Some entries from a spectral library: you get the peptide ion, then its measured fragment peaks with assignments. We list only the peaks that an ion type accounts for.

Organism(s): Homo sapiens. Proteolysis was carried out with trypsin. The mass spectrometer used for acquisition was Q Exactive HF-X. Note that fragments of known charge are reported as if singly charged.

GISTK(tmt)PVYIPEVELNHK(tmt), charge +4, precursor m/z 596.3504
<pre>
136.076[22.6] Imm-Y,
143.118[51.1] a2,
171.113[12.7] b2,
230.171[100.0] whole tag,
376.277[87.4] y1,
513.336[15.7] y2,
627.379[11.1] y3,
740.464[8.7] y4,
869.508[5.3] y5,
968.575[5.5] y6,
1194.671[47.1] y8
</pre>
Est. probability: 99%

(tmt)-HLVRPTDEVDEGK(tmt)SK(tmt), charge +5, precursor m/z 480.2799
<pre>
102.055[15.9] Imm-E,
110.072[27.8] Imm-H,
230.171[75.5] whole tag,
367.230[8.3] b1,
376.277[24.6] y1,
463.309[12.8] y2,
718.460[3.9] b4-NH3,
735.486[6.3] b4,
820.568[4.0] y3,
877.590[41.0] y4,
988.623[9.9] y5-H2O,
1006.633[31.6] y5,
1048.613[100.0] b7,
1103.650[4.9] y6-H2O,
1121.660[53.6] y6,
1149.661[34.2] a8,
1177.656[59.0] b8,
1391.752[12.1] b10
</pre>
Est. probability: 99%

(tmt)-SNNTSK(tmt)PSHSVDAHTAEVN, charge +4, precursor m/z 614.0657
<pre>
102.055[2.6] Imm-E,
110.072[62.7] Imm-H,
133.061[32.3] y1,
145.098[2.3] internal-TA-CO,
173.093[4.4] internal-TA,
201.088[2.9] internal-AE,
209.104[3.9] internal-AH,
215.103[2.7] y2-NH3,
221.104[2.5] internal-HT-H2O,
230.171[18.6] whole tag,
232.130[5.3] y2,
239.115[3.1] internal-HT,
302.136[3.4] internal-SVD,
310.152[2.6] internal-AHT,
317.203[2.6] b1,
431.247[4.7] b2,
439.195[2.6] internal-HSVD,
646.337[3.0] b4,
1062.634[11.8] a6,
1090.630[56.6] b6,
1246.721[5.9] a8,
1256.704[4.7] b8-H2O,
1274.715[18.6] b8,
1383.780[13.3] a9,
1393.762[4.7] b9-H2O,
1411.776[13.6] b9,
1470.812[7.0] a10,
1480.795[5.8] b10-H2O,
1498.806[20.4] b10,
1579.868[2.6] b11-H2O,
1597.877[6.0] b11,
1694.891[16.2] b12-H2O,
1712.903[100.0] b12,
1755.944[4.3] a13,
1766.929[11.8] b13-NH3,
1783.941[57.2] b13,
1893.005[29.0] a14,
1921.000[10.3] b14,
2004.037[44.7] b15-H2O,
2022.051[6.3] b15,
2075.076[2.5] b16-H2O,
2093.084[5.0] b16,
2204.119[4.0] b17-H2O
</pre>
Est. probability: 99%

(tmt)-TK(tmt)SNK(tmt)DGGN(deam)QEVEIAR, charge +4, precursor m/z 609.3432
<pre>
101.071[11.4] Imm-Q,
102.055[15.6] Imm-E,
158.093[10.6] y1-NH3,
175.119[47.5] y1,
230.171[100.0] whole tag,
331.219[20.2] b1,
359.241[16.5] y3,
488.284[13.0] y4,
587.352[10.3] y5,
844.452[23.7] y7,
1073.525[22.9] y10,
1361.838[62.0] b6,
1590.910[66.5] b9,
1718.970[27.2] b10,
1820.018[21.7] a11,
1848.011[81.8] b11,
1947.081[22.3] b12,
2076.123[25.9] b13
</pre>
Est. probability: 98%